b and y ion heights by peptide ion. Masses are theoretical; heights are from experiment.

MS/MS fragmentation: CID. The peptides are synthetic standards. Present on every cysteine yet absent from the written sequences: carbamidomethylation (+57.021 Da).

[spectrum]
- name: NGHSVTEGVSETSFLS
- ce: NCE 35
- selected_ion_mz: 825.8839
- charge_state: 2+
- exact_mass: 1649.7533
| mass | Abund | Annotation |
| --- | --- | --- |
| 309.131 | 3 | b3 |
| 366.202 | 6 | y3 |
| 396.163 | 3 | b4 |
| 441.209 | 1 | b9(2+) |
| 453.234 | 5 | y4 |
| 495.231 | 9 | b5 |
| 549.247 | 9 | b11(2+) |
| 554.282 | 9 | y5 |
| 596.279 | 9 | b6 |
| 599.770 | 10 | b12(2+) |
| 643.286 | 13 | b13(2+) |
| 683.325 | 4 | y6 |
| 716.821 | 45 | b14(2+) |
| 725.321 | 48 | b7 |
| 740.352 | 11 | y14(2+) |
| 770.357 | 50 | y7 |
| 773.363 | 100 | b15(2+) |
| 782.343 | 16 | b8 |
| 869.425 | 1 | y8 |
| 881.411 | 58 | b9 |
| 926.447 | 10 | y9 |
| 968.443 | 8 | b10 |
| 1055.489 | 5 | y10 |
| 1097.486 | 20 | b11 |
| 1156.537 | 9 | y11 |
| 1198.533 | 11 | b12 |
| 1255.605 | 2 | y12 |
| 1285.566 | 10 | b13 |
| 1342.637 | 1 | y13 |
| 1432.634 | 9 | b14 |

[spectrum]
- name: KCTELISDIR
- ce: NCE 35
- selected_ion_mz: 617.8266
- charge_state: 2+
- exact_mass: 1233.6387
| mass | Abund | Annotation |
| --- | --- | --- |
| 175.119 | 5 | y1 |
| 288.203 | 58 | y2 |
| 289.133 | 16 | b2 |
| 302.177 | 2 | y5(2+) |
| 316.657 | 1 | b5(2+) |
| 373.199 | 11 | b6(2+) |
| 390.181 | 8 | b3 |
| 403.230 | 7 | y3 |
| 423.240 | 3 | y7(2+) |
| 474.229 | 6 | b8(2+) |
| 490.262 | 38 | y4 |
| 519.223 | 9 | b4 |
| 530.771 | 5 | b9(2+) |
| 603.346 | 61 | y5 |
| 632.307 | 12 | b5 |
| 716.430 | 35 | y6 |
| 745.391 | 19 | b6 |
| 832.423 | 6 | b7 |
| 845.473 | 31 | y7 |
| 946.520 | 68 | y8 |
| 947.450 | 84 | b8 |
| 1060.534 | 18 | b9 |
| 1106.551 | 100 | y9 |

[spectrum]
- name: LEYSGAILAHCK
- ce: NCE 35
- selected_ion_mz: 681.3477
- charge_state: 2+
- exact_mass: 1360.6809
| mass | Abund | Annotation |
| --- | --- | --- |
| 243.134 | 17 | b2 |
| 307.143 | 25 | y2 |
| 406.197 | 5 | b3 |
| 444.202 | 29 | y3 |
| 478.753 | 11 | y9(2+) |
| 493.229 | 12 | b4 |
| 515.240 | 56 | y4 |
| 528.280 | 6 | b10(2+) |
| 550.251 | 16 | b5 |
| 560.284 | 100 | y10(2+) |
| 608.295 | 8 | b11(2+) |
| 621.288 | 26 | b6 |
| 628.324 | 47 | y5 |
| 734.372 | 11 | b7 |
| 741.408 | 31 | y6 |
| 812.445 | 27 | y7 |
| 847.456 | 11 | b8 |
| 869.466 | 25 | y8 |
| 918.493 | 13 | b9 |
| 956.498 | 43 | y9 |
| 1055.552 | 42 | b10 |
| 1119.562 | 40 | y10 |
| 1215.583 | 15 | b11 |

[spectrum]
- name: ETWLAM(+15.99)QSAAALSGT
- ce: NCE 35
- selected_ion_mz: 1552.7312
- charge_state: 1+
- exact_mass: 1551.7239
| mass | Abund | Annotation |
| --- | --- | --- |
| 519.277 | 1 | y6 |
| 530.261 | 1 | b4 |
| 590.314 | 1 | y7 |
| 601.298 | 2 | b5 |
| 677.346 | 1 | y8 |
| 748.333 | 2 | b6 |
| 805.405 | 3 | y9 |
| 876.392 | 6 | b7 |
| 952.440 | 5 | y10 |
| 963.424 | 7 | b8 |
| 1023.478 | 9 | y11 |
| 1034.461 | 14 | b9 |
| 1105.498 | 31 | b10 |
| 1136.562 | 4 | y12 |
| 1176.535 | 65 | b11 |
| 1289.620 | 100 | b12 |
| 1322.641 | 9 | y13 |
| 1376.651 | 50 | b13 |
| 1433.673 | 18 | b14 |